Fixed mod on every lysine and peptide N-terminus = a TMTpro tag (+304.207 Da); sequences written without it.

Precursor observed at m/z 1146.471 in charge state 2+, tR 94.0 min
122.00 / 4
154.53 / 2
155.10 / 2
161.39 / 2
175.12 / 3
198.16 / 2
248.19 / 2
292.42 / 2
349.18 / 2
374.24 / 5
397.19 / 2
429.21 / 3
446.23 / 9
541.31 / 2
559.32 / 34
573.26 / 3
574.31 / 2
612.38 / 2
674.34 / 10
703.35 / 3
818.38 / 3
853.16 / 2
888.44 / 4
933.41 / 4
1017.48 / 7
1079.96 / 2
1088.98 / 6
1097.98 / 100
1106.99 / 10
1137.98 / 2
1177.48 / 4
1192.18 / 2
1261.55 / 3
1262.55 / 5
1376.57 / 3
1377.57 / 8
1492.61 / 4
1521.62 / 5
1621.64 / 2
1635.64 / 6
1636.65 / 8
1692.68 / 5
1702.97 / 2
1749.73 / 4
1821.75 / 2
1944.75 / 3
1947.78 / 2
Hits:
1. S[Phospho]EAEDDEDEVDDLPSSR, probability 99%
PTMs: phosphorylation on S1
Elemental formula: C82[13C]7H140N21[15N]2O45P
Bonds covered: 9 of 16
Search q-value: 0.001
Precursor neutral mass: 2290.927 Da
Residues the ladder does not order: S1-D5, E7-D8, V10-D11
Peaks accounted for: 175.12 is y1 | 349.18 is y3 | 429.21 is y4-NH3 | 446.23 is y4 | 541.31 is y5-H2O | 559.32 is y5 | 573.26 is a2 | 574.31 is b3-H3PO4 | 674.34 is y6 | 703.35 is b4-H3PO4 | 818.38 is b5-H3PO4 | 888.44 is y8 | 933.41 is b6-H3PO4 | 1017.48 is y9 | 1177.48 is b8-H3PO4 | 1261.55 is y11 | 1376.57 is y12 | 1635.64 is b12-H3PO4 | 1636.65 is b12-H3PO4 isotope

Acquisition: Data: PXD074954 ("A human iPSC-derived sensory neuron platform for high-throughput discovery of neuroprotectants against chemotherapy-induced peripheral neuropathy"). The sample comes from Homo sapiens. Sample details: run type: fraction series; extract: Fe-NTA phosphopeptide enrichment; fraction: 1. The proteins had been digested by trypsin. Mass spectrometer Orbitrap Ascend, fragmentation HCD.